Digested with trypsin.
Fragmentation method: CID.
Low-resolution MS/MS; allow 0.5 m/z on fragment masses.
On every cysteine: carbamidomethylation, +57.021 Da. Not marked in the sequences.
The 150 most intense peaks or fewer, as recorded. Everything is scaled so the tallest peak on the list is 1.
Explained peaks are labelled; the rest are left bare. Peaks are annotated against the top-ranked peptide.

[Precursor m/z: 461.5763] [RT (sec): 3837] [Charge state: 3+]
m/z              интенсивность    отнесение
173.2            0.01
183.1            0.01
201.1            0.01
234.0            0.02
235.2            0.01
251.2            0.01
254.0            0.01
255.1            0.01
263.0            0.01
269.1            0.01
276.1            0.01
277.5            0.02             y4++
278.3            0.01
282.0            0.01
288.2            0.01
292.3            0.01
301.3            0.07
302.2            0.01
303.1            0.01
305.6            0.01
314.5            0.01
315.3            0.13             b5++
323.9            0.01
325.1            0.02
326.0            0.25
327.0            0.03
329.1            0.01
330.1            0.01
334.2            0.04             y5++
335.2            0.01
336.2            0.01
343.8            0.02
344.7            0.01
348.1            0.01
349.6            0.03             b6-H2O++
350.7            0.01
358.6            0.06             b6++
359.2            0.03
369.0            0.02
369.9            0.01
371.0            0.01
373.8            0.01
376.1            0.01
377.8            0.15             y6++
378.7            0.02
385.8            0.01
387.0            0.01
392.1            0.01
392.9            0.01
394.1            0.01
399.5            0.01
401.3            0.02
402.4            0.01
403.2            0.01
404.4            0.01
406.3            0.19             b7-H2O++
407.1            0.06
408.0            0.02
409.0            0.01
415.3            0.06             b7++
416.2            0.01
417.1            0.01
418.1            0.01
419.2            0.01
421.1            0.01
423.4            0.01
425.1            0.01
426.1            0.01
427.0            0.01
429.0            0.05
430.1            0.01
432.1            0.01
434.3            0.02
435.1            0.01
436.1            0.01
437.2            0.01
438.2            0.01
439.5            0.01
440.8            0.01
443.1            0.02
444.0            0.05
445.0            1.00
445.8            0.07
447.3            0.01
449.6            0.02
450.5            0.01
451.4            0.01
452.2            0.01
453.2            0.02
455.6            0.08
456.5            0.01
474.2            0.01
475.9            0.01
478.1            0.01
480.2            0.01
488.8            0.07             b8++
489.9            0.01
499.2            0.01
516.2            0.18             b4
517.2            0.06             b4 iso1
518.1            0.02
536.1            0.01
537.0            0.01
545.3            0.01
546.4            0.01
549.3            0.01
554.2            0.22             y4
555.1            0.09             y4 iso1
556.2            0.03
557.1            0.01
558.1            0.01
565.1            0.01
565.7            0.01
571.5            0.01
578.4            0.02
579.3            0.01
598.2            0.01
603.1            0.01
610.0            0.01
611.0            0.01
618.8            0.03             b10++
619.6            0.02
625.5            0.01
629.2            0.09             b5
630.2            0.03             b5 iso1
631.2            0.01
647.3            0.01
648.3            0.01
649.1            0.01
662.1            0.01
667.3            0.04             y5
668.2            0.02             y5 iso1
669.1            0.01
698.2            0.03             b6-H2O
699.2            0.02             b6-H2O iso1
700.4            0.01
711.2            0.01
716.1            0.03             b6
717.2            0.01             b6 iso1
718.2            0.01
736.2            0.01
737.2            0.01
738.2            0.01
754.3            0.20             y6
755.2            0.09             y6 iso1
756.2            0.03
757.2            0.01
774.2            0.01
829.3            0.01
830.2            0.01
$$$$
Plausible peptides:
1. RPDFISIFMEK: confident, 99%
Modified residues: none | Elemental formula: C64H99N15O17S | Precursor error: +0.5 ppm | Explained intensity: 42% | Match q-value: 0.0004 | Observed mass: 1381.707 Da | Stretches of unproven order: R1-F4, M9-E10